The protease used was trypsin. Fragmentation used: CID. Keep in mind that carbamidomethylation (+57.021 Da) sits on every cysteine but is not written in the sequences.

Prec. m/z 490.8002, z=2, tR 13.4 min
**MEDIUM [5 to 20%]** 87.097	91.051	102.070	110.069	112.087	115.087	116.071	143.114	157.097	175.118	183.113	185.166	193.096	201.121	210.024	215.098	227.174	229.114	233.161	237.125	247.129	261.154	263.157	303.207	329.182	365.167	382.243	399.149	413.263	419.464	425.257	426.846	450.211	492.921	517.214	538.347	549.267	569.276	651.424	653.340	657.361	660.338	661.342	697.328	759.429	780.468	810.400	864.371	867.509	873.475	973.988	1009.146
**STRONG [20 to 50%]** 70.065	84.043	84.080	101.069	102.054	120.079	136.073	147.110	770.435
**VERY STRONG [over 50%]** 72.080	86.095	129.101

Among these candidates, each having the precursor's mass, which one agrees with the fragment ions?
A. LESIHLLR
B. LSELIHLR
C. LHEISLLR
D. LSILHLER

B; LSELIHLR.

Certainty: very high, 99%
Identified fragments: 84.043 -> imm. E-H2O | 86.095 -> imm. L/I | 102.054 -> imm. E | 110.069 -> imm. H | 112.087 -> imm. R-NH3 | 175.118 -> y1 | 183.113 -> b2-H2O | 201.121 -> b2 | 425.257 -> y3 | 538.347 -> y4 | 651.424 -> y5 | 780.468 -> y6 | 867.509 -> y7